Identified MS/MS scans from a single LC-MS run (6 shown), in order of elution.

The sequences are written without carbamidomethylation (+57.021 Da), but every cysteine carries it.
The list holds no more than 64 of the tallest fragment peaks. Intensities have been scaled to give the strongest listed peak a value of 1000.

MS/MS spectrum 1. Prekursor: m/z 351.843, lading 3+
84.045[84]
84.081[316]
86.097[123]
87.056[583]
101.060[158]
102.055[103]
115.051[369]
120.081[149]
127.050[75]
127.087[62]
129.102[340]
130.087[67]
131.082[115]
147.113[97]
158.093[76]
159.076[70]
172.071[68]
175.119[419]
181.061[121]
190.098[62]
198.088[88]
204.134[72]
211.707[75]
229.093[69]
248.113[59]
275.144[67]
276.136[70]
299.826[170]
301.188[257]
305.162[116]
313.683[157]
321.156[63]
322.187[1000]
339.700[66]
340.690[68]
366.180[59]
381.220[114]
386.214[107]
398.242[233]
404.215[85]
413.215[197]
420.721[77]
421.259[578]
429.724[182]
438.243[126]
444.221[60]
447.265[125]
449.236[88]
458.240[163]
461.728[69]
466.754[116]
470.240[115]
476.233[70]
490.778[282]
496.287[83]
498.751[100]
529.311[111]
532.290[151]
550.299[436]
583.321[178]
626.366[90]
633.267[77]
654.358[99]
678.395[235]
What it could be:
#1 GGNM[Oxidation]KEVFR (99%)
Backbone bonds with an ion: 8 of 8
Protein match: Creatine kinase M-type (Ckm, P07310)
Interpreted peaks:
84.045[84] (E-H2O immonium)
84.081[316] (K-NH3 immonium)
86.097[123] (n/a)
87.056[583] (a(2))
101.060[158] (n/a)
102.055[103] (E immonium)
115.051[369] (b(2))
120.081[149] (F immonium)
127.050[75] (n/a)
127.087[62] (n/a)
129.102[340] (n/a)
130.087[67] (n/a)
131.082[115] (n/a)
147.113[97] (n/a)
158.093[76] (y(1)-NH3)
159.076[70] (n/a)
172.071[68] (int. GN)
175.119[419] (y(1))
181.061[121] (n/a)
190.098[62] (n/a)
198.088[88] (n/a)
204.134[72] (n/a)
211.707[75] (n/a)
229.093[69] (b(3))
248.113[59] (n/a)
275.144[67] (n/a)
276.136[70] (int. M[Oxidation]K)
299.826[170] (n/a)
301.188[257] (n/a)
305.162[116] (y(2)-NH3)
313.683[157] (n/a)
321.156[63] (n/a)
322.187[1000] (y(2))
339.700[66] (y(5) 2+)
340.690[68] (n/a)
366.180[59] (n/a)
381.220[114] (y(6)-CH4SO 2+)
386.214[107] (n/a)
398.242[233] (n/a)
404.215[85] (y(6)-H2O 2+)
413.215[197] (y(6) 2+)
420.721[77] (n/a)
421.259[578] (y(3))
429.724[182] (n/a)
438.243[126] (y(7)-CH4SO 2+)
444.221[60] (n/a)
447.265[125] (n/a)
449.236[88] (n/a)
458.240[163] (n/a)
461.728[69] (y(7)-NH3 2+)
466.754[116] (y(8)-CH4SO 2+)
470.240[115] (y(7) 2+)
476.233[70] (n/a)
490.778[282] (n/a)
496.287[83] (n/a)
498.751[100] (y(8) 2+)
529.311[111] (n/a)
532.290[151] (y(4)-H2O)
550.299[436] (y(4))
583.321[178] (n/a)
626.366[90] (n/a)
633.267[77] (b(6))
654.358[99] (n/a)
678.395[235] (y(5))
Further peaks fit a co-eluting peptide: ASERPLPPGK, 3+, precursor 351.20. Ions: 147.113 is y(1); 159.076 is b(2); 204.134 is y(2); 301.188 is y(3); 398.242 is y(4); 444.221 is b(4); 654.358 is b(6)

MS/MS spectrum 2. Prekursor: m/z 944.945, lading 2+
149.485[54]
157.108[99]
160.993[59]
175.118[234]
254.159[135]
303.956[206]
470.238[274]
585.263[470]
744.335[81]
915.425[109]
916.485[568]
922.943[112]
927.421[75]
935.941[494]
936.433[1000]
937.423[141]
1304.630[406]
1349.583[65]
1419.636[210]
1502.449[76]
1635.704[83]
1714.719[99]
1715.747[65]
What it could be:
#1 RPTDDGGSEITGYHVER (90%)
Backbone bonds with an ion: 5 of 16
Protein match: Titin (Ttn, A2ASS6)
Interpreted peaks:
149.485[54] (n/a)
157.108[99] (y(1)-H2O)
160.993[59] (n/a)
175.118[234] (y(1))
254.159[135] (b(2))
303.956[206] (n/a)
470.238[274] (b(4))
585.263[470] (b(5))
744.335[81] (n/a)
915.425[109] (n/a)
916.485[568] (n/a)
922.943[112] (n/a)
927.421[75] (n/a)
935.941[494] (precursor-H2O 2+)
936.433[1000] (precursor-NH3 2+)
937.423[141] (n/a)
1304.630[406] (y(12))
1349.583[65] (b(13))
1419.636[210] (y(13))
1502.449[76] (n/a)
1635.704[83] (y(15))
1714.719[99] (n/a)
1715.747[65] (y(16)-NH3)

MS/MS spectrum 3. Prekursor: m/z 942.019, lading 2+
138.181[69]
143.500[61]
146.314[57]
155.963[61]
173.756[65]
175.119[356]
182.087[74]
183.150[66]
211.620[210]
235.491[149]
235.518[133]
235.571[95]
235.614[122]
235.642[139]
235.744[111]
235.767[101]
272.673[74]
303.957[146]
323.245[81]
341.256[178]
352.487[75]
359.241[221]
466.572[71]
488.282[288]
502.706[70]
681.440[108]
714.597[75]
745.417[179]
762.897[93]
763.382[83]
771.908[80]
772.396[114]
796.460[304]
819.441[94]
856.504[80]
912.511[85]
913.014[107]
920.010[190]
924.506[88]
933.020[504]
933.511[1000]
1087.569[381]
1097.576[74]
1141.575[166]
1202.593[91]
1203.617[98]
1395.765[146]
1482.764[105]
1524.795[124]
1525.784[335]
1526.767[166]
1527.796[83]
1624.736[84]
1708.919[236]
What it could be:
#1 KLVPSRDQTLQEELAR (90%)
Backbone bonds with an ion: 7 of 15
Protein match: Alpha-actinin-3 (Actn3, O88990)
Interpreted peaks:
138.181[69] (n/a)
143.500[61] (n/a)
146.314[57] (n/a)
155.963[61] (n/a)
173.756[65] (n/a)
175.119[356] (y(1))
182.087[74] (n/a)
183.150[66] (n/a)
211.620[210] (n/a)
235.491[149] (n/a)
235.518[133] (n/a)
235.571[95] (n/a)
235.614[122] (n/a)
235.642[139] (n/a)
235.744[111] (n/a)
235.767[101] (n/a)
272.673[74] (n/a)
303.957[146] (n/a)
323.245[81] (b(3)-H2O)
341.256[178] (b(3))
352.487[75] (n/a)
359.241[221] (y(3))
466.572[71] (n/a)
488.282[288] (y(4))
502.706[70] (n/a)
681.440[108] (b(6))
714.597[75] (n/a)
745.417[179] (n/a)
762.897[93] (b(13) 2+)
763.382[83] (y(13)-NH3 2+)
771.908[80] (y(13) 2+)
772.396[114] (n/a)
796.460[304] (b(7))
819.441[94] (b(14) 2+)
856.504[80] (n/a)
912.511[85] (n/a)
913.014[107] (n/a)
920.010[190] (n/a)
924.506[88] (n/a)
933.020[504] (precursor-H2O 2+)
933.511[1000] (precursor-NH3 2+)
1087.569[381] (y(9))
1097.576[74] (n/a)
1141.575[166] (n/a)
1202.593[91] (y(10))
1203.617[98] (n/a)
1395.765[146] (b(12))
1482.764[105] (n/a)
1524.795[124] (b(13))
1525.784[335] (y(13)-NH3)
1526.767[166] (n/a)
1527.796[83] (n/a)
1624.736[84] (n/a)
1708.919[236] (b(15))

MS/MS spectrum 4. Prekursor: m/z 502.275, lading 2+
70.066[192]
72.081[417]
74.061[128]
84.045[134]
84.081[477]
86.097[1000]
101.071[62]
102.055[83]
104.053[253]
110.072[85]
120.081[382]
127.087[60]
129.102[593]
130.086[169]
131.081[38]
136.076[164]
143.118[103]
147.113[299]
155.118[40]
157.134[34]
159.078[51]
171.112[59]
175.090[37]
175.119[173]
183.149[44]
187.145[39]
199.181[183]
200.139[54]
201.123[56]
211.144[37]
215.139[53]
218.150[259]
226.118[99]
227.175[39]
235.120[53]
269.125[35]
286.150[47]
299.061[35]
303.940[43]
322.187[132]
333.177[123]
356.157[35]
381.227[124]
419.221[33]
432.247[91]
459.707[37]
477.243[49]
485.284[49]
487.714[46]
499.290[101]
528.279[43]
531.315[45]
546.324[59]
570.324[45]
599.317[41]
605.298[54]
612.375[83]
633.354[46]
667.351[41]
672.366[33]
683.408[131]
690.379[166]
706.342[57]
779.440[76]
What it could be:
#1 LEAGSTQVAK (99%)
Backbone bonds with an ion: 5 of 9
Protein match: Storkhead-box protein 1 (Stox1, B2RQL2)
Interpreted peaks:
70.066[192] (n/a)
72.081[417] (V immonium)
74.061[128] (T immonium)
84.045[134] (E-H2O immonium)
84.081[477] (K-NH3 immonium)
86.097[1000] (L/I immonium)
101.071[62] (Q immonium)
102.055[83] (E immonium)
104.053[253] (n/a)
110.072[85] (n/a)
120.081[382] (n/a)
127.087[60] (n/a)
129.102[593] (y(1)-H2O)
130.086[169] (y(1)-NH3)
131.081[38] (n/a)
136.076[164] (n/a)
143.118[103] (n/a)
147.113[299] (y(1))
155.118[40] (n/a)
157.134[34] (n/a)
159.078[51] (n/a)
171.112[59] (n/a)
175.090[37] (n/a)
175.119[173] (n/a)
183.149[44] (n/a)
187.145[39] (n/a)
199.181[183] (n/a)
200.139[54] (y(2)-H2O)
201.123[56] (y(2)-NH3)
211.144[37] (n/a)
215.139[53] (a(2))
218.150[259] (y(2))
226.118[99] (n/a)
227.175[39] (n/a)
235.120[53] (n/a)
269.125[35] (n/a)
286.150[47] (n/a)
299.061[35] (n/a)
303.940[43] (n/a)
322.187[132] (n/a)
333.177[123] (n/a)
356.157[35] (n/a)
381.227[124] (n/a)
419.221[33] (n/a)
432.247[91] (n/a)
459.707[37] (n/a)
477.243[49] (n/a)
485.284[49] (n/a)
487.714[46] (n/a)
499.290[101] (n/a)
528.279[43] (n/a)
531.315[45] (n/a)
546.324[59] (y(5))
570.324[45] (n/a)
599.317[41] (n/a)
605.298[54] (n/a)
612.375[83] (n/a)
633.354[46] (y(6))
667.351[41] (n/a)
672.366[33] (y(7)-H2O)
683.408[131] (n/a)
690.379[166] (y(7))
706.342[57] (n/a)
779.440[76] (n/a)

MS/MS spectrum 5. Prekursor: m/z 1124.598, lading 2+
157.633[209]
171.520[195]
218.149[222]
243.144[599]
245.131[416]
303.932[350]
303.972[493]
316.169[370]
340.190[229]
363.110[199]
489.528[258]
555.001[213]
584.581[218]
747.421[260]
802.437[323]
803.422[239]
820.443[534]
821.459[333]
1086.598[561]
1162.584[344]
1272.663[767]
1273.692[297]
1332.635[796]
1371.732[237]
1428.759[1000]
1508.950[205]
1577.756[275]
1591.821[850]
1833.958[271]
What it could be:
#1 IMAVNKYGVGEPLESESLIAK (99%)
Backbone bonds with an ion: 10 of 20
Protein match: Titin (Ttn, A2ASS6)
Interpreted peaks:
157.633[209] (n/a)
171.520[195] (n/a)
218.149[222] (y(2))
243.144[599] (int. NK)
245.131[416] (b(2))
303.932[350] (n/a)
303.972[493] (n/a)
316.169[370] (b(3))
340.190[229] (n/a)
363.110[199] (n/a)
489.528[258] (n/a)
555.001[213] (n/a)
584.581[218] (n/a)
747.421[260] (y(7))
802.437[323] (b(7)-H2O)
803.422[239] (b(7)-NH3)
820.443[534] (b(7))
821.459[333] (n/a)
1086.598[561] (y(10))
1162.584[344] (b(11))
1272.663[767] (y(12))
1273.692[297] (n/a)
1332.635[796] (n/a)
1371.732[237] (y(13))
1428.759[1000] (y(14))
1508.950[205] (n/a)
1577.756[275] (n/a)
1591.821[850] (y(15))
1833.958[271] (y(17))

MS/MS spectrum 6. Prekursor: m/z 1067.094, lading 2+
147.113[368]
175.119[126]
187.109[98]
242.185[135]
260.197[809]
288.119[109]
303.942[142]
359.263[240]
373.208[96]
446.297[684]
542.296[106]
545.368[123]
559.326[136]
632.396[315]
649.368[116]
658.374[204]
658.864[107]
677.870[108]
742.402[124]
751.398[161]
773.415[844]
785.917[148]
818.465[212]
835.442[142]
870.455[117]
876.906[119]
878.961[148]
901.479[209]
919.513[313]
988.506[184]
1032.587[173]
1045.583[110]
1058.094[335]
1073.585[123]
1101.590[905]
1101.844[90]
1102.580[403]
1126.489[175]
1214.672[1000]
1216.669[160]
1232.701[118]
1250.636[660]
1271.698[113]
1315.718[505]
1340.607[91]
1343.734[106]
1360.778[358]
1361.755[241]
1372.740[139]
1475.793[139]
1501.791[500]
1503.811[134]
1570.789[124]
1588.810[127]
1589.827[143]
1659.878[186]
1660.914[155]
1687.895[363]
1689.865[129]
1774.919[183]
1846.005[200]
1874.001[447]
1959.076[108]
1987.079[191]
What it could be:
#1 STTLRVDQSILTGESVSVIK (99%)
Backbone bonds with an ion: 15 of 19
Interpreted peaks:
147.113[368] (y(1))
175.119[126] (n/a)
187.109[98] (int. SV)
242.185[135] (y(2)-H2O)
260.197[809] (y(2))
288.119[109] (int. TGE)
303.942[142] (n/a)
359.263[240] (y(3))
373.208[96] (int. SVSV)
446.297[684] (y(4))
542.296[106] (b(5)-NH3)
545.368[123] (y(5))
559.326[136] (b(5))
632.396[315] (y(6))
649.368[116] (b(12)-H2O 2+)
658.374[204] (b(12) 2+)
658.864[107] (n/a)
677.870[108] (b(13)-H2O 2+)
742.402[124] (b(14)-H2O 2+)
751.398[161] (b(14) 2+)
773.415[844] (b(7))
785.917[148] (b(15)-H2O 2+)
818.465[212] (y(8))
835.442[142] (b(16)-H2O 2+)
870.455[117] (n/a)
876.906[119] (n/a)
878.961[148] (b(17)-H2O 2+)
901.479[209] (b(8))
919.513[313] (y(9))
988.506[184] (b(9))
1032.587[173] (y(10))
1045.583[110] (n/a)
1058.094[335] (precursor-H2O 2+)
1073.585[123] (n/a)
1101.590[905] (b(10))
1101.844[90] (n/a)
1102.580[403] (n/a)
1126.489[175] (n/a)
1214.672[1000] (b(11))
1216.669[160] (n/a)
1232.701[118] (y(12))
1250.636[660] (n/a)
1271.698[113] (n/a)
1315.718[505] (b(12))
1340.607[91] (n/a)
1343.734[106] (y(13)-NH3)
1360.778[358] (y(13))
1361.755[241] (n/a)
1372.740[139] (b(13))
1475.793[139] (y(14))
1501.791[500] (b(14))
1503.811[134] (n/a)
1570.789[124] (b(15)-H2O)
1588.810[127] (b(15))
1589.827[143] (n/a)
1659.878[186] (n/a)
1660.914[155] (n/a)
1687.895[363] (b(16))
1689.865[129] (n/a)
1774.919[183] (b(17))
1846.005[200] (n/a)
1874.001[447] (b(18))
1959.076[108] (a(19))
1987.079[191] (b(19))

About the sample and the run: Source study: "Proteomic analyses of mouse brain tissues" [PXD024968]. Sample from Mus musculus. Tissue proteins run briefly into an SDS-PAGE gel, single band excised, trypsin digested; label-free shotgun LC-MS/MS on a Q Exactive HF; Mascot search against mouse SwissProt. Proteins were cut into peptides with trypsin. Precursors were fragmented using HCD; instrument: Q Exactive HF.